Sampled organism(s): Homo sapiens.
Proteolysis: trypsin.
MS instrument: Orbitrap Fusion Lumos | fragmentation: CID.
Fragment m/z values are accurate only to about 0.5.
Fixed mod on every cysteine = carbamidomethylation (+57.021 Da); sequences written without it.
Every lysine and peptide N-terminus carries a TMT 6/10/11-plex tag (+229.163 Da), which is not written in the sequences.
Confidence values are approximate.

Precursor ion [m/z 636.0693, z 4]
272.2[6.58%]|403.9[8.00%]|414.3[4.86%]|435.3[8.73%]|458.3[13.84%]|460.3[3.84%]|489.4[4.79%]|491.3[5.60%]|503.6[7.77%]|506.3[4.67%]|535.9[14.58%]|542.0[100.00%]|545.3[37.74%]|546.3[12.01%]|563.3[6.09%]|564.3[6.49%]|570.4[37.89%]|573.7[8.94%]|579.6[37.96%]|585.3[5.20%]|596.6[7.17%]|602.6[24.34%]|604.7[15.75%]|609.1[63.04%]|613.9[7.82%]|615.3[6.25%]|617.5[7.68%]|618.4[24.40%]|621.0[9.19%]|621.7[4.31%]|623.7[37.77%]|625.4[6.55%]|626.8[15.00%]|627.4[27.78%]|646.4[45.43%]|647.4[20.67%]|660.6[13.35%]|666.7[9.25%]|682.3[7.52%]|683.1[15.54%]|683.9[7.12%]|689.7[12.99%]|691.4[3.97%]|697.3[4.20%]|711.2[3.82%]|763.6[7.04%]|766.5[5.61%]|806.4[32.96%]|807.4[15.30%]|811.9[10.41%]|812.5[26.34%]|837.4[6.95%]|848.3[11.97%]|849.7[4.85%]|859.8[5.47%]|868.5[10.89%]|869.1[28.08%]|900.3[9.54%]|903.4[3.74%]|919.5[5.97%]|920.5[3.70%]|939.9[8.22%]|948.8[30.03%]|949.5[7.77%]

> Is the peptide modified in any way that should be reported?
No modification to report.

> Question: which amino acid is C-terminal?
R, that is, arginine.

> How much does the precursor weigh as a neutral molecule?
Result 2540.248 Da; calc: (m/z − 1.00728) × 4.

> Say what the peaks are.
mz,ion
272.2,y2
403.9,y6²⁺
414.3,b2
458.3,y3
460.3,y7²⁺
542.0,b13³⁺
545.3,y4 or b3
579.6,b14³⁺
613.9,b9²⁺
618.4,a4
646.4,y5 or b4
666.7,y17³⁺ or b16³⁺
682.3,b10²⁺
711.2,b11²⁺
806.4,y6
807.4,y6 isotope
811.9,b13²⁺
868.5,b14²⁺
900.3,y15²⁺
919.5,y7
920.5,y7 isotope
948.8,y16²⁺ or b15²⁺

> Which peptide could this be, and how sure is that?
- LAMTPTERPHGSDICTSWPR, confident, 99%

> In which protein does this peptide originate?
Serine/threonine-protein kinase Nek9 (NEK9, Q8TD19), residues 682 to 701.

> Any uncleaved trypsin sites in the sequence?
Count: 0.